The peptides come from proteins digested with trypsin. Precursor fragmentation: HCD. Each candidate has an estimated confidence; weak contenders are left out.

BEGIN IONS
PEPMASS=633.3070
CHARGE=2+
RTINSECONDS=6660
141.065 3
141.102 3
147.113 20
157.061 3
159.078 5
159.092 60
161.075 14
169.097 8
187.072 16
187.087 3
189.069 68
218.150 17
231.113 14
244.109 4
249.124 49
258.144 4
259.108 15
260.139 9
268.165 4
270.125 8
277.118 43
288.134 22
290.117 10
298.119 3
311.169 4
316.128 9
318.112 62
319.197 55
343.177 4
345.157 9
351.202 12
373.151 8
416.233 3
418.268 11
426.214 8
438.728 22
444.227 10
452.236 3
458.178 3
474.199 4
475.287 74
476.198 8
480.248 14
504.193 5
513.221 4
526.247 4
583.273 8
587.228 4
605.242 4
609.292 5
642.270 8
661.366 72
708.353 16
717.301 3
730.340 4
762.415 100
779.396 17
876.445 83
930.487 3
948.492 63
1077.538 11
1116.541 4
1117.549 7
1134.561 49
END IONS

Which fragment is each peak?
147.113 y1; 218.150 y2; 319.197 y3; 418.268 y4; 475.287 y5; 661.366 y6; 762.415 y7; 948.492 y8; 1077.538 y9; 1134.561 y10; 189.069 b2; 318.112 b3; 504.193 b4; 605.242 b5; 930.487 y8-H2O; 1116.541 y10-H2O; 587.228 b5-H2O; 161.075 a2; 290.117 a3; 476.198 a4; 159.078 internal GE-CO; 187.072 internal GE; 244.109 internal WG; 258.144 internal GVT; 260.139 internal WT-CO; 270.125 internal WT-H2O; 288.134 internal WT; 298.119 internal EW-H2O; 316.128 internal EW; 343.177 internal WGV; 345.157 internal TWG; 373.151 internal GEW; 444.227 internal TWGV; 474.199 internal GEWT; 159.092 immonium W

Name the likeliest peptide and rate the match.
MGEWTWGVTAK - strong, 90%
Probable co-eluting peptide: EFIPAVEEGFK [z=2] - 277.118 b2; 351.202 y3; 480.248 y4; 609.292 y5; 708.353 y6; 779.396 y7; 876.445 y8